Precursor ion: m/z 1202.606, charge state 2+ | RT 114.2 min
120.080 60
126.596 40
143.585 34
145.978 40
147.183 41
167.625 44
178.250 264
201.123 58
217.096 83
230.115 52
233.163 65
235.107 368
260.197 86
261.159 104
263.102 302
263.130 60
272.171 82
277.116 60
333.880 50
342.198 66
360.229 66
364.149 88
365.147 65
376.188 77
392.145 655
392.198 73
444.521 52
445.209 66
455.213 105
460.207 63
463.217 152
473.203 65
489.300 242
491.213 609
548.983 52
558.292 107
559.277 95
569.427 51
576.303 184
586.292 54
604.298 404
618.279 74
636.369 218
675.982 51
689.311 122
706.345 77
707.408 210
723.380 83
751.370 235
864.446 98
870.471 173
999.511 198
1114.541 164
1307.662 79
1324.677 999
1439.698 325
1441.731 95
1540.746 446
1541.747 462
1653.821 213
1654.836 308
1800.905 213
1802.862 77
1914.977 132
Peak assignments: 120.080: immonium F | 230.115: TQ internal | 233.163: LF-28 internal | 235.107: a2 | 260.197: y2 | 261.159: LF internal | 263.102: b2 | 277.116: FE internal | 360.229: VLF internal | 364.149: a3 | 376.188: FEV internal | 392.145: b3 | 455.213: PIDE internal | 463.217: a4 | 473.203: b4-18 | 489.300: y4 | 491.213: b4 | 576.303: a5 | 586.292: b5-18 | 604.298: b5 | 618.279: PIDEY internal | 636.369: y5 | 689.311: PIDEYA internal | 707.408: y6 | 751.370: b6 | 864.446: b7 | 870.471: y7 | 999.511: y8 | 1114.541: y9 | 1307.662: y11-17 | 1324.677: y11 | 1439.698: y12 | 1540.746: y13 | 1541.747: y13 M+1 | 1653.821: y14 | 1654.836: y14 M+1 | 1800.905: y15
Peptide: N[Deamidated]FEVLFLTDPIDEYAFTQLK, probability 98%
PTMs: deamidation on N1; Monoisotopic mass: 2403.1886 Da; Cleavages seen: 15 of 19

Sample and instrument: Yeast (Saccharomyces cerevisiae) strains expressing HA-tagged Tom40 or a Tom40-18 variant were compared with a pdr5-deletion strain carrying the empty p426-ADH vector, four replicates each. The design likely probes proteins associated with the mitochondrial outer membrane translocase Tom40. Experimental condition: organism: Saccharomyces cerevisiae. Digestion protease: trypsin. Fragmented using HCD.